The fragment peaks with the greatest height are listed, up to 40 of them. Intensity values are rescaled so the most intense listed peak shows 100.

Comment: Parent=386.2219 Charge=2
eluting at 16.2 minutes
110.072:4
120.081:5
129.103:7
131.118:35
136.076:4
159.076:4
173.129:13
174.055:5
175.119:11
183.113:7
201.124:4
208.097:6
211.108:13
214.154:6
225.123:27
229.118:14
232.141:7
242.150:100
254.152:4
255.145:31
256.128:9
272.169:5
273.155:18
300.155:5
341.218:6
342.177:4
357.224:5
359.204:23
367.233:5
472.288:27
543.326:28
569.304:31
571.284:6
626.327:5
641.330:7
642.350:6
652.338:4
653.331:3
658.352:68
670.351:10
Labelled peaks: 175.119 [y1]; 201.124 [a2]; 211.108 [b2-H2O]; 229.118 [b2]; 255.145 [y2-NH3]; 272.169 [y2]; 300.155 [b3]; 342.177 [y3-NH3]; 359.204 [y3]; 472.288 [y4]; 543.326 [y5]; 641.330 [y6-NH3]; 658.352 [y6]
Best candidate: LN[Deamidated]AISPR
P(correct): 0.99
Also possible: none close
Modified residues: deamidation on N2
Formula: C33H58N10O11
Theoretical neutral mass: 770.4287 Da
Error: +0.8 ppm
Intensity explained: 41%
Bonds covered: 6 of 6
Precursor neutral mass: 770.429 Da
Order not fixed by the main ion series: none

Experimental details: Proteolytic enzyme: trypsin. Acquisition: HCD on Q Exactive.